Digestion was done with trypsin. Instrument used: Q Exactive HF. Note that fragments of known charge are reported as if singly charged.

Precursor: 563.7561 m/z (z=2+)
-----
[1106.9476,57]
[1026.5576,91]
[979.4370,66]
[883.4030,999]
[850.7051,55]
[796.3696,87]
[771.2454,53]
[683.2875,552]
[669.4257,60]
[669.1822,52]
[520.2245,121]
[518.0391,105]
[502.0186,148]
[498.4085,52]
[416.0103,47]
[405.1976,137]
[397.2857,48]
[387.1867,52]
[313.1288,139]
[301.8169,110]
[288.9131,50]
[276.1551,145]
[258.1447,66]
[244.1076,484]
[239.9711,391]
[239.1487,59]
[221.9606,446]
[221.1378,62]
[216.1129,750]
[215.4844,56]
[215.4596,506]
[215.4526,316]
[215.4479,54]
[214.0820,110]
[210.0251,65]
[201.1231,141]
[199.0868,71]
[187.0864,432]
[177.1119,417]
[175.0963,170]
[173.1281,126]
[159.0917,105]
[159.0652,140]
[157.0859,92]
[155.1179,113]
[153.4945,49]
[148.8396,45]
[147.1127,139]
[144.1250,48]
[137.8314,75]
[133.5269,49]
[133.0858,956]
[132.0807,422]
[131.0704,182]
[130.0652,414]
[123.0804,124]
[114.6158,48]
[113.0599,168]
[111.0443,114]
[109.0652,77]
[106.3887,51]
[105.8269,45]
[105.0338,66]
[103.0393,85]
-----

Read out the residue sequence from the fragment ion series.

The uncharged mass of the precursor at m/z 563.7561 (2+) is 1125.498 Da.

y series, C-terminal end first, starting from the mass of water plus a proton (19.018):
y1 147.1127: +128.0949 = K
y2 276.1551: +129.0424 = E
y3 405.1976: +129.0425 = E
y4 520.2245: +115.0269 = D
y5 683.2875: +163.0630 = Y
y6 796.3696: +113.0821 = L/I
y7 883.4030: +87.0334 = S
What is left from the last y ion to MH+: 243.10 = a gap that may be D + K, or D + Q, or E + N, or G + W (this step gives no order)

Combined: [243.10]SLYDEEK. These steps give only the mass of each gap. L = Leu or Ile.

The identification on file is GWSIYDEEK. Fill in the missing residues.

The gap of 243.10 is GW, calculated 243.101.
Its calculated mass is 1125.498 Da, and the precursor gives 1125.498.

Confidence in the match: 0.99
Fragment assignments: 147.11: y1 +K, 276.16: y2 +E, 405.20: y3 +E, 520.22: y4 +D, 683.29: y5 +Y, 796.37: y6 +I, 883.40: y7 +S, 244.11: b2 +GW, 258.14: y2-H2O, 387.19: y3-H2O, 313.13: b3-H2O, 216.11: a2, 159.09: W immonium